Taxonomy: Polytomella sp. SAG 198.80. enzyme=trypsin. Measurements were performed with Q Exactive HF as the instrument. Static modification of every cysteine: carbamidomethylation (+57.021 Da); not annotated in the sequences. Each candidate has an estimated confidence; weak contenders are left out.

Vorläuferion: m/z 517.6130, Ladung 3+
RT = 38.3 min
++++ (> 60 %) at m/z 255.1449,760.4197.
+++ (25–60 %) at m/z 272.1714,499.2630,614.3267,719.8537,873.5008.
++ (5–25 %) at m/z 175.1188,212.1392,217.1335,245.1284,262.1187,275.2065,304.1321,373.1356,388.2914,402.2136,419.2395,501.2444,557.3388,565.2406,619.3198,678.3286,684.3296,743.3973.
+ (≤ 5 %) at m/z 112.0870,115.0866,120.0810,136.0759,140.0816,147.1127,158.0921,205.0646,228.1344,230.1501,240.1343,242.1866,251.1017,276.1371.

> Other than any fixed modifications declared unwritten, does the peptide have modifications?
Yes, it has oxidation on M1.

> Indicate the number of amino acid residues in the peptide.
The peptide is 13 residues long.

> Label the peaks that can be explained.
immonium F 120.08; y1 147.11; b2 205.06; b3-CH4SO 240.13; y2 275.21; a3 276.14; b3 304.13; NEE internal 373.14; y3 388.29; b5-CH4SO 501.24; b5 565.24; b6-CH4SO 614.33; b6 678.33; y6-NH3 743.40; y6 760.42; y7 873.50

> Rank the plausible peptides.
M[+15.9949]GVFNIINEELKK
Assignment confidence: secure, 99%

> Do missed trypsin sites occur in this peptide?
Missed cleavage count: 1; located after K12.

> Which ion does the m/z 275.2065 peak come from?
The peak at m/z 275.2065 comes from y2, that is, the last 2 residues (KK), charge 1+.

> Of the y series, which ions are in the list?
y1, y2, y3, y6 and y7.